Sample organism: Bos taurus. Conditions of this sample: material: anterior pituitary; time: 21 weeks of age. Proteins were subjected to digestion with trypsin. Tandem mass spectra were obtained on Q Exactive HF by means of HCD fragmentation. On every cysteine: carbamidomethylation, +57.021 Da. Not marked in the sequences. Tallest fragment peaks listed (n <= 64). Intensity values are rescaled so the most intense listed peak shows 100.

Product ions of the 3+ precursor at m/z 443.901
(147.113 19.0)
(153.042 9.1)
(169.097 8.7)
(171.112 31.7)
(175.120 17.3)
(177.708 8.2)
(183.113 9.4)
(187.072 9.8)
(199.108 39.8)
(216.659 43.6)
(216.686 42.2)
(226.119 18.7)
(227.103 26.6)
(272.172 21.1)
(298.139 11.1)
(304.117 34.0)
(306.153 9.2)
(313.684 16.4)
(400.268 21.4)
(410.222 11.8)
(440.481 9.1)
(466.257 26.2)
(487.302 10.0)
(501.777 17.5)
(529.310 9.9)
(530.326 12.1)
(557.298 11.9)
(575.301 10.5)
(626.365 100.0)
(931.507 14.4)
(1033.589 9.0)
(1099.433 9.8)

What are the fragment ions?
y1 (175.120), y2 (272.172), y3 (400.268), y4 (529.310), y5 (626.365), y5²⁺ (313.684), y8 (931.507), y8²⁺ (466.257), y9²⁺ (501.777), y11³⁺ (410.222), b2 (199.108), y10-H2O²⁺ (557.298), a2 (171.112), int. AP (169.097), int. PE (227.103), int. PEA (298.139)

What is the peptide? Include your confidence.
TPEAPAHPEKPR
Estimated confidence: 0.99